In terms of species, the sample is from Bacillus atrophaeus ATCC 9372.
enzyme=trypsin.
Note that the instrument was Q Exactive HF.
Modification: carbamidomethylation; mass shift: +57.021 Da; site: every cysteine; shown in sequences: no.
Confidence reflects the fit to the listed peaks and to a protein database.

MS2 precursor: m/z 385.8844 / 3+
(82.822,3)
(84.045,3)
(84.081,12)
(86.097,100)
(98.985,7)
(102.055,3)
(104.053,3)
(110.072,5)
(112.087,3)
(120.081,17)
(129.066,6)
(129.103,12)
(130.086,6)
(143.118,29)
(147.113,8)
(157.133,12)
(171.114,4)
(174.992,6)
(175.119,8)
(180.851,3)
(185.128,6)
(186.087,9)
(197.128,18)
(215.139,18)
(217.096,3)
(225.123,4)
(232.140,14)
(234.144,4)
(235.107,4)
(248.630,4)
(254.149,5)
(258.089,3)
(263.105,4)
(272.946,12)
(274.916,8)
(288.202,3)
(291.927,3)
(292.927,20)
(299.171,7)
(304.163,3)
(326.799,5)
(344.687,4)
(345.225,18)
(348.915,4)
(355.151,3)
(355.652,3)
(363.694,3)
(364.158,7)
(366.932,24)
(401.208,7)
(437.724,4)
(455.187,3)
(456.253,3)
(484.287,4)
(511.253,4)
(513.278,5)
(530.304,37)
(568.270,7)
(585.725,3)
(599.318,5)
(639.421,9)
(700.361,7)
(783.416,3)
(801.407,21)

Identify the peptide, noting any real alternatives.
IAGITTDHLSK (firm, 99%)

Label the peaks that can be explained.
84.081	K-NH3 immonium
86.097	L/I immonium
110.072	H immonium
129.103	y1-H2O+
130.086	y1-NH3+
147.113	y1+
157.133	a2+
185.128	b2+
234.144	y2+
401.208	y7++
455.187	TTDH internal
484.287	y4+
599.318	y5+
700.361	y6+
801.407	y7+

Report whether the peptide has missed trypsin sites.
Zero.